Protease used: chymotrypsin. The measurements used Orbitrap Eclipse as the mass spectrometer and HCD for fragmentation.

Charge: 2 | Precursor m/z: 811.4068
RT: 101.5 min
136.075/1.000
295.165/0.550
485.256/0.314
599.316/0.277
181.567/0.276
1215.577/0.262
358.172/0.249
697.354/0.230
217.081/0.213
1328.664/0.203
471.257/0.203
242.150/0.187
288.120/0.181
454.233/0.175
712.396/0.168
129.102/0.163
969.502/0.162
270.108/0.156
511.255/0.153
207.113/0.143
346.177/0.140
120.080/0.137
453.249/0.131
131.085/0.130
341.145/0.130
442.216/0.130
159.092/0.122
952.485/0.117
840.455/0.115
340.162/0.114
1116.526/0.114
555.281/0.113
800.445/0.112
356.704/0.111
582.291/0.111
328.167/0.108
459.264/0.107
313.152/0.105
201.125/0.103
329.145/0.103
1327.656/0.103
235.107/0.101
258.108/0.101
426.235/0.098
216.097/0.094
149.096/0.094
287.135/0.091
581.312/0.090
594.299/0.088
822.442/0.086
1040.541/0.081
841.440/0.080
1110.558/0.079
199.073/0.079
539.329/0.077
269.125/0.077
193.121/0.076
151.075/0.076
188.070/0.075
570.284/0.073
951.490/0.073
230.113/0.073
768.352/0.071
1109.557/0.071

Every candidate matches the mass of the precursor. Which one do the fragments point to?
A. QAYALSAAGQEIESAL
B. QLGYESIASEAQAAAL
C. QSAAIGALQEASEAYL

C, i.e. QSAAIGALQEASEAYL. b and y ions matched to peaks: 0 for A, 1 for B and 11 for C.

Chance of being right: 0.99
Interpreted peaks:
mz,ion
136.075,immonium Y
199.073,b2-NH3
207.113,AY-CO internal
216.097,b2
217.081,SE internal
230.113,SAA internal
235.107,AY internal
242.150,LQ internal
258.108,QE internal
269.125,b3-H2O
270.108,b3-NH3
287.135,b3
288.120,EAS internal
295.165,y2
329.145,QEA internal
340.162,b4-H2O
341.145,b4-NH3
358.172,b4
453.249,b5-H2O
454.233,b5-NH3
471.257,b5
511.255,b6-NH3
581.312,b7-H2O
582.291,b7-NH3
599.316,b7
712.396,b8
822.442,b9-H2O
840.455,b9
951.490,b10-H2O
952.485,b10-NH3
969.502,b10
1040.541,b11
1109.557,b12-H2O
1110.558,b12-H2O iso1
1327.656,b14